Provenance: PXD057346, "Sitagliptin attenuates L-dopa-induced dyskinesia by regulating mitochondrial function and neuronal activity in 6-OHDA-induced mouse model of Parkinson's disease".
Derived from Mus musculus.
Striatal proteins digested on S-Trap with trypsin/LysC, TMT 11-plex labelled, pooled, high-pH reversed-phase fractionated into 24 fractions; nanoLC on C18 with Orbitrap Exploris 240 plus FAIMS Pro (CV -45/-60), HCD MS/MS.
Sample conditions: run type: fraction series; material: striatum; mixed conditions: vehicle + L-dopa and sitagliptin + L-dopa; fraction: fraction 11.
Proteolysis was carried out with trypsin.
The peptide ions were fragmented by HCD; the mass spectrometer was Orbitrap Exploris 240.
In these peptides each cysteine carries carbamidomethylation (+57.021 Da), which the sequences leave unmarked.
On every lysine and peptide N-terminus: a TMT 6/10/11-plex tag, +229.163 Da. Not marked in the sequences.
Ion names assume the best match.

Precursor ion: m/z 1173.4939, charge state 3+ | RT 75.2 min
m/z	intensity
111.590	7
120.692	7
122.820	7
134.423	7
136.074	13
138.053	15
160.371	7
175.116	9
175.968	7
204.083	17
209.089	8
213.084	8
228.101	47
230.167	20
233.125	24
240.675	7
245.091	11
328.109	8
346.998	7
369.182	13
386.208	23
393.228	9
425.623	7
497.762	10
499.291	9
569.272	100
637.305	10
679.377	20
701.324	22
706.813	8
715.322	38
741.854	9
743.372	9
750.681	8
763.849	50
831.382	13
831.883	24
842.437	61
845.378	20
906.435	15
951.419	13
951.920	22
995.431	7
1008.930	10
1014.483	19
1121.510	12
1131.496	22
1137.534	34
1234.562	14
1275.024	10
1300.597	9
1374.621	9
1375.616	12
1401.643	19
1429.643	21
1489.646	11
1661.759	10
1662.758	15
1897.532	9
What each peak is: immonium Y (136.074); y1 (175.116); int PD (213.084); tag ion (230.167); int PM[+15.9949] (245.091); int PDD (328.109); y3-NH3 (369.182); y3 (386.208); b1 (393.228); y4 (499.291); b7++ (569.272); y6-CH4SO (679.377); b9-NH3++ (706.813); b9++ (715.322); y6 (743.372); b10++ (763.849); y7-CH4SO (842.437); b11++ (845.378); y7 (906.435); b13++ (951.419); b13++ iso1 (951.920); b14++ (1008.930); y9-CH4SO (1014.483); b7 (1137.534); y11-CH4SO (1234.562); b8 (1300.597); a9 (1401.643); b9 (1429.643)
Call: YNMRVEDYEPYPDDGM[+15.9949]GYGDYPM[+15.9949]LPNR
Match confidence: high
Elemental formula: C151[13C]4H221N36[15N]O51S3
Error: -14.3 ppm
Bond coverage: 13 of 26
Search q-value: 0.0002
Neutral mass: 3517.460 Da
Order not shown by the fragments: N2-D7, P12-D13, G15-D20, P22-M23, P25-N26